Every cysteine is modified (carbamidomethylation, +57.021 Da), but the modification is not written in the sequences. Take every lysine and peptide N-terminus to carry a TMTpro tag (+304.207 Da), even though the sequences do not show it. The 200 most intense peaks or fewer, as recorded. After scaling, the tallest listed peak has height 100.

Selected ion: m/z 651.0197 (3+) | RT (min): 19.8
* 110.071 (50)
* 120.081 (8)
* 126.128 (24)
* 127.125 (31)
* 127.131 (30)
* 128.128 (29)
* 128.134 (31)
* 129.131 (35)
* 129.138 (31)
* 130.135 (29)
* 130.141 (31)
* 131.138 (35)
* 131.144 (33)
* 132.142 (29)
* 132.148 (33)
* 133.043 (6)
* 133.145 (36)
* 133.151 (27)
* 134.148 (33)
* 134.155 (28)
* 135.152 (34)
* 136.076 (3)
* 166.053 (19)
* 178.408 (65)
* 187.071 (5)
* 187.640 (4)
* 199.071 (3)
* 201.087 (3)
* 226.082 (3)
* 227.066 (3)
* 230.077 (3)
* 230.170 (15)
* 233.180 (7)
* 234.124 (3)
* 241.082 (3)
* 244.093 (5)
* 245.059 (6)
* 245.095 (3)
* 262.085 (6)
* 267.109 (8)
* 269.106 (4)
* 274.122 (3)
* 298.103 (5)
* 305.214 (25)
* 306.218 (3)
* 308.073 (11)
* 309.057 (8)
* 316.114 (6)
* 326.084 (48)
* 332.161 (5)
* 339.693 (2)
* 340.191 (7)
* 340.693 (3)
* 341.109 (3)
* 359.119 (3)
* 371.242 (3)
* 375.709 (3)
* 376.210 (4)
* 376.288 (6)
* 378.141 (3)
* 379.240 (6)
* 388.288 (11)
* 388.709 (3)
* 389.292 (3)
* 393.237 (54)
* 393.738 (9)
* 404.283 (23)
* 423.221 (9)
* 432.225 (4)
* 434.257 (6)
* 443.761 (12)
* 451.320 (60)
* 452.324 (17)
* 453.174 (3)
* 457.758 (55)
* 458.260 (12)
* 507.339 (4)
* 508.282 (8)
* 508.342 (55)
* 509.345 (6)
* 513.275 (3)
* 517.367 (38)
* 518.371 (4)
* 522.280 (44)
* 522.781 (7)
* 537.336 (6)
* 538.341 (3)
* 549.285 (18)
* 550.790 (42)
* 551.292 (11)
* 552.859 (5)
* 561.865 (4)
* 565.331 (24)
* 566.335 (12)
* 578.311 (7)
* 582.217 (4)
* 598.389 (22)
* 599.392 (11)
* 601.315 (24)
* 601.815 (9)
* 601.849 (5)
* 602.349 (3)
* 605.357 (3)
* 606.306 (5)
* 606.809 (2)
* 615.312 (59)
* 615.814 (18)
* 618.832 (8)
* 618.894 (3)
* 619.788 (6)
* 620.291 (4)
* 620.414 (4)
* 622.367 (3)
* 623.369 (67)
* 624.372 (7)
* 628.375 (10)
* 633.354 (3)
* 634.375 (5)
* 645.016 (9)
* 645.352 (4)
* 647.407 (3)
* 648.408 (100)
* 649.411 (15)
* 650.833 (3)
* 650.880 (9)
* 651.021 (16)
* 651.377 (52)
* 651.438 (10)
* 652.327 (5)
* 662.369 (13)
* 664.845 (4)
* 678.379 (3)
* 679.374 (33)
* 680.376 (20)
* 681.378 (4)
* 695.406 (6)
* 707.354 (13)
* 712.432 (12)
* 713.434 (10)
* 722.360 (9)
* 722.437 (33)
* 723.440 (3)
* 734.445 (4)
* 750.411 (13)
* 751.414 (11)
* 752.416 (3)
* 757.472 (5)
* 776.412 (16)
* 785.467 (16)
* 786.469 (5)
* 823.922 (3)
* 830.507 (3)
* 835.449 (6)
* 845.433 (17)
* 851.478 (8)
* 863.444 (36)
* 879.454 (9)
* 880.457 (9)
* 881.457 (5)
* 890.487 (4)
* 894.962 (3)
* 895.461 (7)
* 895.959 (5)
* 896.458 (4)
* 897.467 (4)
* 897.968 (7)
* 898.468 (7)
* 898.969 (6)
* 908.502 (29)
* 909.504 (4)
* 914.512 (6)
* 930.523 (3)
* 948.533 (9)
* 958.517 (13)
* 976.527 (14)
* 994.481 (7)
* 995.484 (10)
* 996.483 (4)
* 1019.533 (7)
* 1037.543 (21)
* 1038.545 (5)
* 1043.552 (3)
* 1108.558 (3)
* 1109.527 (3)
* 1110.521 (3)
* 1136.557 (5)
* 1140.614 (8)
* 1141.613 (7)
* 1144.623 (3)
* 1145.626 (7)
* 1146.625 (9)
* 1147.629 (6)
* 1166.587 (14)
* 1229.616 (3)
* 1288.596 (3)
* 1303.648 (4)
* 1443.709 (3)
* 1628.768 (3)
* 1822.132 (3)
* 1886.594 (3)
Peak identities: 110.071 immonium H | 126.128 tag reporter | 127.125 tag reporter | 127.131 tag reporter | 128.128 tag reporter | 128.134 tag reporter | 129.131 tag reporter | 129.138 tag reporter | 130.135 tag reporter | 130.141 tag reporter | 131.138 tag reporter | 131.144 tag reporter | 132.142 tag reporter | 132.148 tag reporter | 133.145 tag reporter | 133.151 tag reporter | 134.148 tag reporter | 134.155 tag reporter | 135.152 tag reporter | 187.071 int. EG | 267.109 int. HE | 269.106 int. MH | 298.103 int. EEG-H2O | 305.214 intact tag | 306.218 intact tag iso1 | 316.114 int. EEG | 376.288 a1 | 393.237 b4^2+ | 393.738 b4^2+ iso1 | 404.283 b1 | 451.320 y1 | 452.324 y1 iso1 | 453.174 int. HEEG | 457.758 b5^2+ | 458.260 b5^2+ iso1 | 508.342 y2 | 509.345 y2 iso1 | 513.275 b6-H2O^2+ | 517.367 b2 | 518.371 b2 iso1 | 522.280 b6^2+ | 522.781 b6^2+ iso1 | 550.790 b7^2+ | 551.292 b7^2+ iso1 | 605.357 y3-H2O | 606.306 b8-H2O^2+ | 606.809 b8-H2O^2+ iso1 | 615.312 b8^2+ | 615.814 b8^2+ iso1 | 620.414 a3 | 623.369 y3 | 624.372 y3 iso1 | 645.016 prec-H2O^3+ | 645.352 prec-H2O^3+ iso1 | 648.408 b3 | 649.411 b3 iso1 | 651.021 prec^3+ | 664.845 b9^2+ | 722.360 b10^2+ | 722.437 y4 | 723.440 y4 iso1 | 757.472 a4 | 785.467 b4 | 786.469 b4 iso1 | 851.478 y5 | 890.487 y6-H2O | 908.502 y6 | 909.504 y6 iso1 | 914.512 b5 | 1019.533 y7-H2O | 1037.543 y7 | 1038.545 y7 iso1 | 1043.552 b6 | 1166.587 y8 | 1229.616 b8 | 1303.648 y9 | 1443.709 b10
Possible peptides:
1. VIMHEEGEVDGK (prob. 99%)
Mods: only the fixed ones | Formula: C72[13C]14H141N17[15N]4O27S | Precursor mass error: -0.2 ppm | Cleavages seen: 11 of 11 | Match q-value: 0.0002 | Protein match: Vinculin (VCL, P18206) | Precursor neutral mass: 1950.037 Da | Termini: one end was not made by the enzyme | Residues whose order the peaks leave open: none

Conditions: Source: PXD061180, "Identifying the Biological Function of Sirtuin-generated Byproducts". The material is from Homo sapiens. Sample details: strain: HCT116; material: cell lysate; extract: soluble fraction after 48-58 °C heat gradient; multiplexed treatments: water control, O-acetyl-ADP-ribose, ADP-ribose, nicotinamide, NAD, AMP (1 mM each). Digestion was done with trypsin. MS/MS on Orbitrap Fusion Lumos, fragmentation by HCD.